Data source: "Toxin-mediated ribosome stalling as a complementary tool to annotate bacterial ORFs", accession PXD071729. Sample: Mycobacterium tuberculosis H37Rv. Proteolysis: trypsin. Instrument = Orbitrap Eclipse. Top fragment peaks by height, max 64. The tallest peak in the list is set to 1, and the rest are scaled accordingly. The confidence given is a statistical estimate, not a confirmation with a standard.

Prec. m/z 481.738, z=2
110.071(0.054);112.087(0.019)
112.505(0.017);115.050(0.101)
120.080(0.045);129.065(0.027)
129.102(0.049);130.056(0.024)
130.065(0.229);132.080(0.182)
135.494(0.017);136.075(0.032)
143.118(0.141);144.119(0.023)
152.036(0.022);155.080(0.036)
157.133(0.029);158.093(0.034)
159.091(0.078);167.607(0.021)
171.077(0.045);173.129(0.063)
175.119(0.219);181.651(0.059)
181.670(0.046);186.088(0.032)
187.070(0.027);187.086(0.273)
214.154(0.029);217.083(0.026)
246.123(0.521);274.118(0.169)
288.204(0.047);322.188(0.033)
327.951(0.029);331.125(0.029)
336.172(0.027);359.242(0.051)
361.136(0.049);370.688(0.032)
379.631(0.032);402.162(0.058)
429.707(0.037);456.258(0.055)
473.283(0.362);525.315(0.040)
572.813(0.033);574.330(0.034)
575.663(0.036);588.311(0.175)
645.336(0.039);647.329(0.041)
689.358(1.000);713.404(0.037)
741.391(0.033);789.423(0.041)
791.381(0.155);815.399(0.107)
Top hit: SWTDNAIR
Conf.: very high
Other possibilities: none close
PTMs: none; Molecular formula: C41H63N13O14; Intensity explained: 55%; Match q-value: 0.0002; From protein: L-cysteine desulfhydrase Cds1 (cds1, O69652); Organism: Mycobacterium tuberculosis; Precursor neutral mass: 961.461 Da
What each peak is:
112.087: imm R-NH3
158.093: y1-NH3
159.091: imm W
175.119: y1
186.088: int(NA)
217.083: int(TD)
246.123: a2
274.118: b2
288.204: y2
331.125: int(TDN)
359.242: y3
402.162: int(TDNA)
429.707: y7-NH3++
456.258: y4-NH3
473.283: y4
588.311: y5
689.358: y6